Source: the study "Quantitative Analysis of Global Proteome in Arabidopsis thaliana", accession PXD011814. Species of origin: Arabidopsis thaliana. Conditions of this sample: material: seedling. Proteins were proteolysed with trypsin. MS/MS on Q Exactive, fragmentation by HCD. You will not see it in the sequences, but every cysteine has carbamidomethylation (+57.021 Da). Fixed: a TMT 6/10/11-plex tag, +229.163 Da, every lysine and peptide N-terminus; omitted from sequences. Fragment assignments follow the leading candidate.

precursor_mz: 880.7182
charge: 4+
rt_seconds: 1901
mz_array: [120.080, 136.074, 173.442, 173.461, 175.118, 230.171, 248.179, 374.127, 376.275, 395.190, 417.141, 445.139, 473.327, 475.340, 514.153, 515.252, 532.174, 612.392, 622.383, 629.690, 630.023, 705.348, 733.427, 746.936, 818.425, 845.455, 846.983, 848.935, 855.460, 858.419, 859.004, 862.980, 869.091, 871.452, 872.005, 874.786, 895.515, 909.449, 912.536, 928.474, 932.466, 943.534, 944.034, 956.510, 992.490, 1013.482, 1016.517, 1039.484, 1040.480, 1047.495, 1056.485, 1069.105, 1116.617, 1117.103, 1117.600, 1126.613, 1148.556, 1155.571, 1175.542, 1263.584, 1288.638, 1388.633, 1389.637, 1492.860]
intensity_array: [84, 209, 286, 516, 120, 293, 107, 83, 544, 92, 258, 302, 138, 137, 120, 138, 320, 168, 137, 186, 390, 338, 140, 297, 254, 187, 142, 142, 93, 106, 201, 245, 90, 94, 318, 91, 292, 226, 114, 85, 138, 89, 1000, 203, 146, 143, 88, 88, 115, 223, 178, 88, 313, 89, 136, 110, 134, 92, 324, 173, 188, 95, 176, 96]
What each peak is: 120.08 imm. F, 230.17 whole tag, 376.28 y1, 395.19 internal-PPAE, 612.39 y6++, 629.69 y13+++, 630.02 y13+++ iso1, 705.35 b4, 746.94 y9++, 818.43 b5, 846.98 y11++, 895.52 y12++, 932.47 b6, 944.03 y13++, 1047.50 b7, 1116.62 y16++, 1175.54 b8, 1288.64 b9, 1492.86 y9
Peptide call: LCSDINDQLPTFPPAEPGDKEITFK
Chance of being right: 99%
Calculated mass: 3518.8576 Da
Bond coverage: 12 of 24